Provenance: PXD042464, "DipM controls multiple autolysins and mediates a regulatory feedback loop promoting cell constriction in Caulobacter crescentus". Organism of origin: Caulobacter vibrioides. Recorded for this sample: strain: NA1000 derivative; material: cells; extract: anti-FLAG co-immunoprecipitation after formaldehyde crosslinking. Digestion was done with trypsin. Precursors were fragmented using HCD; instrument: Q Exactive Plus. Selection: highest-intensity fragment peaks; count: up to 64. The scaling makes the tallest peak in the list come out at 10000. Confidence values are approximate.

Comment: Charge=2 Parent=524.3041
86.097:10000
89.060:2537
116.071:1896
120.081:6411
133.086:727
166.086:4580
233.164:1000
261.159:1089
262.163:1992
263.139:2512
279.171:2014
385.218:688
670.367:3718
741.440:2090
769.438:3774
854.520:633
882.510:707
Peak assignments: 166.086 = y1 +F | 279.171 = y2 +L | 670.367 = b6 | 769.438 = b7 +V | 385.218 = b7^2+ | 882.510 = b8 +L | 261.159 = y2-H2O | 741.440 = a7 | 854.520 = a8 | 86.097 = imm(L/I) | 120.081 = imm(F)
Candidate sequences:
#1 ARPPTFVLF: 0.70
Observed mass: 1046.594 Da